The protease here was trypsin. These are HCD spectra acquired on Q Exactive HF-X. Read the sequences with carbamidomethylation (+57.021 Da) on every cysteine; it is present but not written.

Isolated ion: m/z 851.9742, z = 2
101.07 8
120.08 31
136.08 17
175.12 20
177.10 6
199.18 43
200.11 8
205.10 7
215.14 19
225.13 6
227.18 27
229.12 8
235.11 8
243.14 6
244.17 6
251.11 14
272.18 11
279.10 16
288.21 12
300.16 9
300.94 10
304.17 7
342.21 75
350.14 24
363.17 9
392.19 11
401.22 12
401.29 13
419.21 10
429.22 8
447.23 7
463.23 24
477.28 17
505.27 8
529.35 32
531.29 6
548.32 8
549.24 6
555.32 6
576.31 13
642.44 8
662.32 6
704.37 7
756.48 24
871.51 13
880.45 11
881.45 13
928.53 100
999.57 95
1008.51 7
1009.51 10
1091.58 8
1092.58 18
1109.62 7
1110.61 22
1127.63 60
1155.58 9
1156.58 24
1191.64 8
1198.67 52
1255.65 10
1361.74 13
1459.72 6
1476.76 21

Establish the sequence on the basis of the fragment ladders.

The precursor, m/z 851.9742 with charge state 2+, has neutral mass 1701.934 Da.

We read the y series from the C-terminus, starting from water plus a proton (19.018):
y1 175.12: +156.10 = R
y2 288.21: +113.09 = L/I
y3 401.29: +113.08 = L/I
y 529.35: +128.06 = maybe Q, or A + G; order not shown
y 642.44: +113.09 = L/I
y 756.48: +114.04 = N
y 871.51: +115.03 = D
y 928.53: +57.02 = G
y 999.57: +71.04 = A
y 1127.63: +128.06 = Q
y 1198.67: +71.04 = A
y 1361.74: +163.07 = Y
y 1476.76: +115.02 = D
Intact peptide (MH+) less the final y ion: 226.18 = a mass that would fit L/I + L/I

b series read N-terminus first; origin at a proton (1.007):
b2 227.18: +226.17 = a mass that would fit L/I + L/I
b3 342.21: +115.03 = D
b4 505.27: +163.06 = Y
b5 576.31: +71.04 = A
b6 704.37: +128.06 = Q

Combined: [gap 226.17]DYAQAGDNL[gap 128.06]LLR. These steps give only the mass of each gap. Read L as L or I.

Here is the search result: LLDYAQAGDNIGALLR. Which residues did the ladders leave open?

- LL: calculated 226.168, observed 226.17
- GA: calculated 128.059, observed 128.06
Peptide mass: 1701.905 Da (calculated).

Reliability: 99%
Assignments:
imm. Q: 101.07
imm. Y: 136.08
y1: 175.12
a2: 199.18
internal AQ: 200.11
b2: 227.18
internal LD: 229.12
internal YA: 235.11
internal DY-CO: 251.11
internal DY: 279.10
y2: 288.21
b3: 342.21
internal DYA: 350.14
internal YAQ: 363.17
internal LDY: 392.19
y3: 401.29
internal LDYA: 463.23
a4: 477.28
b4: 505.27
y5: 529.35
a5: 548.32
y11-H2O^2: 555.32
b5: 576.31
y6: 642.44
b6: 704.37
y7: 756.48
y8: 871.51
y9: 928.53
y10: 999.57
y11-H2O: 1109.62
y11-NH3: 1110.61
y11: 1127.63
b11-H2O: 1156.58
y12: 1198.67
y13: 1361.74
y14: 1476.76
Further peaks fit a co-eluting peptide: EIGFVFQSFNLM[Oxidation]PR [z=2] - b2 243.14, y2 272.18, b3 300.16, y3 419.21, b4 447.23, y7 880.45, y9 1155.58